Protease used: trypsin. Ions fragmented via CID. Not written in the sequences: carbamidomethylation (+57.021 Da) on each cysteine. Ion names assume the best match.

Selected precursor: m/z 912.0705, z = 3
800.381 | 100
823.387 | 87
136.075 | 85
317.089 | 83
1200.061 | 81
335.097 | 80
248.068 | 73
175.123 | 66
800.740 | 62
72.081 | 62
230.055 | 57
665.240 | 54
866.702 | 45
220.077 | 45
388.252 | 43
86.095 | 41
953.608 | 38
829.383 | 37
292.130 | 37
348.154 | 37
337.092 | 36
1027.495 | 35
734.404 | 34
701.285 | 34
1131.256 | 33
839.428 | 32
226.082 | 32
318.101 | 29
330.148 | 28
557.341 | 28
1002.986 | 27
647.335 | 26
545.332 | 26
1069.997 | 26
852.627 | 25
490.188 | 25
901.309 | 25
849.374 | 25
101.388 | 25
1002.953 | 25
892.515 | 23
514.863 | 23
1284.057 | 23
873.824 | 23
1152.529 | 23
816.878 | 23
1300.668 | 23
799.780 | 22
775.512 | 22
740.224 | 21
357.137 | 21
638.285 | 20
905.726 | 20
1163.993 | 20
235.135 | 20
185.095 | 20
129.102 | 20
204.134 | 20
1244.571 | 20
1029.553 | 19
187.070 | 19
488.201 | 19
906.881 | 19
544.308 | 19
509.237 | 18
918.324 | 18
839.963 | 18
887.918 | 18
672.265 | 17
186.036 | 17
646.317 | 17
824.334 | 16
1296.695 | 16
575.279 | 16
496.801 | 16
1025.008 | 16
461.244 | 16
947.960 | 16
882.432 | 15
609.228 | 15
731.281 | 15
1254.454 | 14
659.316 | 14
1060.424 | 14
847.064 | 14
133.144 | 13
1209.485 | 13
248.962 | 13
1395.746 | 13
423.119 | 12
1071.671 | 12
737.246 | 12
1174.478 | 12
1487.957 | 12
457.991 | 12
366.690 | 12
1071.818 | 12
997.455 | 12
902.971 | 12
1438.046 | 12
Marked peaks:
ion	m/z
y2 +GK	204.134
y4 +AL	388.252
y16++	902.971
y19++ +SCS	1069.997
y21++ +PY	1200.061
y22+++ +S	829.383
b2 +CS	248.068
b3 +S	335.097
y1-H2O	129.102
b2-H2O	230.055
b3-H2O	317.089
a2	220.077
prec-H2O+++	905.726
internal SPY	348.154
Imm-V	72.081
Imm-L/I	86.095
Imm-Y	136.075
Top hit: CSSPYSCSECLQVFHVFAGEALGK picked at isotope +1
Confidence in the match: low